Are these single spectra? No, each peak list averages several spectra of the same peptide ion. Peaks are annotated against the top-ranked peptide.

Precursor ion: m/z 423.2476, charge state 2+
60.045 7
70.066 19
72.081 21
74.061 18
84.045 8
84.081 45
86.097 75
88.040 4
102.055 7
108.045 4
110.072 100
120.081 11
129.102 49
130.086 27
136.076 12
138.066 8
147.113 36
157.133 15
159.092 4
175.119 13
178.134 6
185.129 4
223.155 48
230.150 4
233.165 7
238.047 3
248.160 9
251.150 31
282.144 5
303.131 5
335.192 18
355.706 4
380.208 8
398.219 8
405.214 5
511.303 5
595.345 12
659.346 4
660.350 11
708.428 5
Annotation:
60.045	immonium S
74.061	immonium T
84.081	immonium K-NH3
86.097	immonium L/I
110.072	immonium H
120.081	immonium F
129.102	y1-H2O
130.086	y1-NH3
147.113	y1
223.155	a2
251.150	b2
335.192	y3
380.208	b3-H2O
398.219	b3
511.303	b4
595.345	y5
708.428	y6
Best match: HLFITSK
Certainty: 0.95
Modifications: none
Calculated mass: 844.4807 Da
Order not fixed by the main ion series: T5-S6

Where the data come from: Source species: Escherichia coli. Fragmentation by HCD.